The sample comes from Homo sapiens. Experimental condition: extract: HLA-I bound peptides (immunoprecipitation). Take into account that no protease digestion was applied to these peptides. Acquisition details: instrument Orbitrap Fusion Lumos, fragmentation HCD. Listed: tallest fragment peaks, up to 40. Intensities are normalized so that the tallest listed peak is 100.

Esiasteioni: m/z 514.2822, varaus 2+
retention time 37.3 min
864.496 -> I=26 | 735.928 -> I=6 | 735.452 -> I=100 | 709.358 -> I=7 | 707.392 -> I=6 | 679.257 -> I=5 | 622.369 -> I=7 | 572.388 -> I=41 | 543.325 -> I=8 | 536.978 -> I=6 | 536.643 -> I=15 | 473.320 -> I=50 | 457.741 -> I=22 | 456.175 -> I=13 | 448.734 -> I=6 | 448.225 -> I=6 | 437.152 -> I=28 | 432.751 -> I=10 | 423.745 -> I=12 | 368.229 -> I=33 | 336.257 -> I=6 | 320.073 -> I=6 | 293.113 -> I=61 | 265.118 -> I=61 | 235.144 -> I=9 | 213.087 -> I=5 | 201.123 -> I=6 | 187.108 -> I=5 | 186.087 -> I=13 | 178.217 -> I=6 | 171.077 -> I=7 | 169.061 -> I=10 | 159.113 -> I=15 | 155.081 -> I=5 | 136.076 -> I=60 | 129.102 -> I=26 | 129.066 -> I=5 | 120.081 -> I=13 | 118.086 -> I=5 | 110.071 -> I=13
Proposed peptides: {"YEYVGKRI": "99%"}
Modifications: none | Elemental formula: C48H74N12O13 | Matched intensity: 64% | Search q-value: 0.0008 | Neutral mass: 1026.550 Da
Annotation: Y immonium at 136.076, a2 at 265.118, b2 at 293.113, y6^2 at 368.229, y7-H2O^2 at 423.745, y7^2 at 432.751, b7^2 at 448.734, b3 at 456.175, y4 at 473.320, y5 at 572.388, y6 at 735.452, y7 at 864.496